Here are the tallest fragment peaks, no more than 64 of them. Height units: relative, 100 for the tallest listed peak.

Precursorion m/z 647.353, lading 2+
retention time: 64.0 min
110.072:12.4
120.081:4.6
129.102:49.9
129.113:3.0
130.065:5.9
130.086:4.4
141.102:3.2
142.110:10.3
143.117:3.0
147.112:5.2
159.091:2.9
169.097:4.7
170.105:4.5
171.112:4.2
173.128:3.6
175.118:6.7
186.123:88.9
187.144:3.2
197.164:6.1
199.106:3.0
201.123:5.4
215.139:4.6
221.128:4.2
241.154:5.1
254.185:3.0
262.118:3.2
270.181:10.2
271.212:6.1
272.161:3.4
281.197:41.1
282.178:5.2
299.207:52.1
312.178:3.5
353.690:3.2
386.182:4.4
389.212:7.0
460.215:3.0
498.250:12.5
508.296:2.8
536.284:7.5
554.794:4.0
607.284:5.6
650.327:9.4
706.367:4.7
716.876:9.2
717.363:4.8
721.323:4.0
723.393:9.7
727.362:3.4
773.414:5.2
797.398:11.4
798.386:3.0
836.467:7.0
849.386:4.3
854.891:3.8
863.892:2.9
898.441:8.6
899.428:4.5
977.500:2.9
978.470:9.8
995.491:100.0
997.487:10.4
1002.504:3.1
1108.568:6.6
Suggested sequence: GKIPTFNFNQK
Estimated confidence: 99%
Modified residues: none
Theoretical neutral mass: 1292.6877 Da
Intensity explained: 70%
Cleavages seen: 8 of 10
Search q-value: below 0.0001
Protein: AppA (BATR1942_03325, A0ABM5LVI0)
Species: Bacillus atrophaeus
Measured neutral mass: 1292.691 Da
Order not fixed by the main ion series: G1-K2, N9-Q10
Peaks accounted for: imm(F) at 120.081; y1-H2O at 129.102; y1-NH3 at 130.086; y1 at 147.112; b2-NH3 at 169.097; internal PT-CO at 171.112; b2 at 186.123; internal PT at 199.106; internal FN at 262.118; a3 at 271.212; b3-H2O at 281.197; b3-NH3 at 282.178; b3 at 299.207; y3 at 389.212; internal PTFN at 460.215; y8++ at 498.250; y4 at 536.284; y9++ at 554.794; internal PTFNF at 607.284; y5 at 650.327; y6 at 797.398; y7 at 898.441; y8-NH3 at 978.470; y8 at 995.491; b9-NH3 at 1002.504; y9 at 1108.568

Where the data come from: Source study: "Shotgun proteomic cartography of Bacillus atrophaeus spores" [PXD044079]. The biological material was derived from Bacillus atrophaeus ATCC 9372. Recorded for this sample: strain: ATCC 9372; material: spores; extract: SDS-PAGE single band, trypsin digest. Digestion was done with trypsin. Run on Q Exactive HF.